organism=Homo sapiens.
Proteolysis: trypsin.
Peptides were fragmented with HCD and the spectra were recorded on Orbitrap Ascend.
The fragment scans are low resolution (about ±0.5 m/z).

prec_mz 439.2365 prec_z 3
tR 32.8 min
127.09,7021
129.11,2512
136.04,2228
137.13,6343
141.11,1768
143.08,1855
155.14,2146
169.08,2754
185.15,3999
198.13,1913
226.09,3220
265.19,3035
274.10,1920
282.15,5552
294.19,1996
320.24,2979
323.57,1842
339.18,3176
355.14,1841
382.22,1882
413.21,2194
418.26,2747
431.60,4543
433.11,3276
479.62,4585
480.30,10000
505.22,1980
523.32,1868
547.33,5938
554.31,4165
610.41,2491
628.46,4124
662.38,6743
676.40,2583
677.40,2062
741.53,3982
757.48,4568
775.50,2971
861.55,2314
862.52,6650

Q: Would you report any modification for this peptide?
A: Affirmative: a heavy SILAC label on K9 and a heavy SILAC label on R11.

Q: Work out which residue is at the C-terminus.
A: Arginine, i.e. R.

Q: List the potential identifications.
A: QDLPSLDEK(+8.01)PR(+10.01) 0.99

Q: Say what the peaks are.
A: 185.15 (y1+ +R(+10.01)), 282.15 (y2+ +P), 418.26 (y3+ +K(+8.01)), 547.33 (y4+ +E), 274.10 (y4++), 662.38 (y5+ +D), 775.50 (y6+ +L), 862.52 (y7+ +S), 431.60 (y7++), 480.30 (y8++ +P), 226.09 (b2-H2O+), 339.18 (b3-H2O+)